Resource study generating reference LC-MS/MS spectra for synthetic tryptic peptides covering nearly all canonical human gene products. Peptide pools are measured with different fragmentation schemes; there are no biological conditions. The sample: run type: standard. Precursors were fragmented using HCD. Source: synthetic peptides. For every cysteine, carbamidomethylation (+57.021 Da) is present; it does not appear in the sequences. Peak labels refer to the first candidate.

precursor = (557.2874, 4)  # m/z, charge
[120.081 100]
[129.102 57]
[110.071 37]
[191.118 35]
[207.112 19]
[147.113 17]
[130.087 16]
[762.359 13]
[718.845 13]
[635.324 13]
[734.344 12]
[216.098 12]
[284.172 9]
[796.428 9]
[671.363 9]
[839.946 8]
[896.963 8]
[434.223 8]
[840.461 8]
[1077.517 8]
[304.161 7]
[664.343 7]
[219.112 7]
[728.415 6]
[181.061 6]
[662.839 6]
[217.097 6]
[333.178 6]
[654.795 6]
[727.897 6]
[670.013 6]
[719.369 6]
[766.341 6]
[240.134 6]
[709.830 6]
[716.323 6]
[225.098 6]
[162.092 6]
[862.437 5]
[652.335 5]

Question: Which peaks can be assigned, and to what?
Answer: 147.11 [y1], 333.18 [y3], 434.22 [y4], 840.46 [y7], 671.36 [y11++], 727.90 [y12++], 796.43 [y13++], 839.95 [y14++], 670.01 [y17+++], 219.11 [b2], 896.96 [b15++], 129.10 [y1-H2O], 130.09 [y1-NH3], 662.84 [y11-NH3++], 191.12 [a2], 216.10 [internal-SQ], 225.10 [internal-SH], 110.07 [imm H], 120.08 [imm F]

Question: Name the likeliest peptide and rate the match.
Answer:
  AFSQNSHLVQHHRIHTGEK [99%]

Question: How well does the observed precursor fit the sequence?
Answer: The theoretical m/z is 557.2873, which gives an error of +0.1 ppm.

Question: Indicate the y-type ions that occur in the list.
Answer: y1, y3, y4, y7, y11, y12, y13, y14 and y17.

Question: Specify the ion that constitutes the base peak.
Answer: At m/z 120.081: imm F, corresponding to the immonium ion of phenylalanine.